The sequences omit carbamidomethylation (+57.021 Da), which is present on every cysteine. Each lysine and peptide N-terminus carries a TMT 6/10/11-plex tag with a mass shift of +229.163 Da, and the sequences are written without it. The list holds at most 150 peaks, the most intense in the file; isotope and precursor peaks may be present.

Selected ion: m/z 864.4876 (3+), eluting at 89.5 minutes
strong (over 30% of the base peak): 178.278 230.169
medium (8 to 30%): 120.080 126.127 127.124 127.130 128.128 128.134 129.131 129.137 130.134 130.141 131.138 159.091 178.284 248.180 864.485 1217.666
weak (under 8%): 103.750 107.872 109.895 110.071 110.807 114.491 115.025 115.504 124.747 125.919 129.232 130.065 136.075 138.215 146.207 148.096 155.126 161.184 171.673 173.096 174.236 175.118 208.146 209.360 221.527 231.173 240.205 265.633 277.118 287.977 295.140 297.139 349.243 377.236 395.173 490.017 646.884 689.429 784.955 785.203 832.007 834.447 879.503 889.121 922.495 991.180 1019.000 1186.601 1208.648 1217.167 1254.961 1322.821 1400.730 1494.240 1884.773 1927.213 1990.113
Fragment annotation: 175.118 y1+ +R | 922.495 y8+ | 1186.601 y10+ +YT | 1400.730 y12+ +TI | 879.503 y13++ +K | 377.236 b1+ +F | 834.447 b5+ | 646.884 b7++ +KT | 784.955 b9++ +IY | 349.243 a1+ | 864.485 parent+++ | 120.080 imm(F) | 136.075 imm(Y) | 230.169 cleaved tag | 126.127 tag reporter | 127.124 tag reporter | 127.130 tag reporter | 128.128 tag reporter | 128.134 tag reporter | 129.131 tag reporter | 129.137 tag reporter | 130.134 tag reporter | 130.141 tag reporter | 131.138 tag reporter | 231.173 cleaved tag isotope
ID: FIQTDKTIYTPSSTVLYR
Posterior probability: 0.90
Mods: only the fixed ones | Molecular formula: C114[13C]8H193N25[15N]2O34 | Precursor mass error: -0.1 ppm | Explained intensity: 46% | Protein: Complement C3 (C3, A0A8C0NYP3) | Position in protein: 180-197 | Observed mass: 2590.441 Da | Cleavage: one end was not made by the enzyme | Order taken from the database: I2-D5, P11-Y17

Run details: Species listed for the study: Canis lupus familiaris and Angiostrongylus vasorum. Proteins were cut into peptides with trypsin. The instrument in this experiment was Orbitrap Fusion Lumos; ions were fragmented by HCD.